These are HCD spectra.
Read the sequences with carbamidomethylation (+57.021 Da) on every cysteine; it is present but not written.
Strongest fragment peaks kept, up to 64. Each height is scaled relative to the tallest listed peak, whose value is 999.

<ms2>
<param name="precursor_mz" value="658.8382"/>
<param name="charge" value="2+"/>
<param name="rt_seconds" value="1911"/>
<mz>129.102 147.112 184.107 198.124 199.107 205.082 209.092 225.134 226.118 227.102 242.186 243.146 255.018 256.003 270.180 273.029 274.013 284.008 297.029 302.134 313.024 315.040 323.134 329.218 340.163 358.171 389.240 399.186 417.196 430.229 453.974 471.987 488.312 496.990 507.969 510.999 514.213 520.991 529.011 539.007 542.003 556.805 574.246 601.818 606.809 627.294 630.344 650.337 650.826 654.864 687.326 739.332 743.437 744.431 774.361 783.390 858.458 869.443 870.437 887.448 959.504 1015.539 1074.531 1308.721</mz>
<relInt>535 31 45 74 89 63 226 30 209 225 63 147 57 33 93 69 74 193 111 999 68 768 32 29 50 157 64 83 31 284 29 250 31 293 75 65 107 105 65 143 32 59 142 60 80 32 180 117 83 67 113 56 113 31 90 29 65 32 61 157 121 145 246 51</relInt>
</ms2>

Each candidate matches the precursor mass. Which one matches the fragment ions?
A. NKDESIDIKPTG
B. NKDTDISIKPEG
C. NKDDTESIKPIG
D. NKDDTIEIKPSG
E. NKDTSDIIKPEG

Candidate B: NKDTDISIKPEG.

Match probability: 0.99
Fragment matches: 199.107 (internal-PE-CO), 205.082 (y2), 209.092 (internal-PE-H2O), 225.134 (b2-H2O), 226.118 (b2-NH3), 227.102 (internal-PE), 242.186 (internal-IK), 243.146 (b2), 302.134 (y3), 329.218 (internal-SIK), 340.163 (b3-H2O), 358.171 (b3), 417.196 (internal-TDIS), 430.229 (y4), 556.805 (b10²⁺), 574.246 (b5), 601.818 (y11²⁺), 630.344 (y6), 687.326 (b6), 743.437 (y7), 774.361 (b7), 858.458 (y8), 869.443 (b8-H2O), 887.448 (b8), 959.504 (y9), 1015.539 (b9), 1074.531 (y10)